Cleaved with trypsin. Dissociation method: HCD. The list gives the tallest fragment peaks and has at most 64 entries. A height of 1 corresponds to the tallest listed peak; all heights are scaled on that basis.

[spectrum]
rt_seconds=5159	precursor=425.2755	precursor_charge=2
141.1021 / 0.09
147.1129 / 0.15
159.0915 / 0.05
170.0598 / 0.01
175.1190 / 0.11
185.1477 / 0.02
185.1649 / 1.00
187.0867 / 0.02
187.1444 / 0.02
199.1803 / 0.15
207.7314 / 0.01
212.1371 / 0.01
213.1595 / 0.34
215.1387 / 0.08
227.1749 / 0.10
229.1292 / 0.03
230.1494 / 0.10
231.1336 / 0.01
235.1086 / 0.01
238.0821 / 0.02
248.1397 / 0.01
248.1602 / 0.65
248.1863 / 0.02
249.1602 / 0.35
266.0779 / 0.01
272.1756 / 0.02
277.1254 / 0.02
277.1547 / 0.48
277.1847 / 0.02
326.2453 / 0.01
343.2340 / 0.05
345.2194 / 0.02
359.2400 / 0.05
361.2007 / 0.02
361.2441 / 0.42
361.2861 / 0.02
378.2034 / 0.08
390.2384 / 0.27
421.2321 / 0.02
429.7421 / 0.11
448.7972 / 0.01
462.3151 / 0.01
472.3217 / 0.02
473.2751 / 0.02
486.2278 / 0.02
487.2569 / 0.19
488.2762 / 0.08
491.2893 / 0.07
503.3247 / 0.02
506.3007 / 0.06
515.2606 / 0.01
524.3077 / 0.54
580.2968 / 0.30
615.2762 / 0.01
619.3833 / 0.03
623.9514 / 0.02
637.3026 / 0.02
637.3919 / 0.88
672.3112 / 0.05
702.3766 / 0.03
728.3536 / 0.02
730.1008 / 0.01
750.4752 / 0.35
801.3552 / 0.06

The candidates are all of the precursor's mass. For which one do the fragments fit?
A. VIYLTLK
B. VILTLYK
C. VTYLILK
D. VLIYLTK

D

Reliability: secure, 99%
Fragment assignments: 147.11 (y1); 185.16 (a2); 187.14 (int LT-CO); 199.18 (int LI-CO); 213.16 (b2); 215.14 (int LT); 227.17 (int LI); 230.15 (y2-H2O); 231.13 (y2-NH3); 248.16 (y2); 249.16 (int IY-CO); 277.15 (int IY); 326.25 (b3); 343.23 (y3-H2O); 361.24 (y3); 378.20 (int YLT); 390.24 (int LIY); 491.29 (int IYLT); 503.32 (int LIYL); 506.30 (y4-H2O); 524.31 (y4); 619.38 (y5-H2O); 637.39 (y5); 750.48 (y6)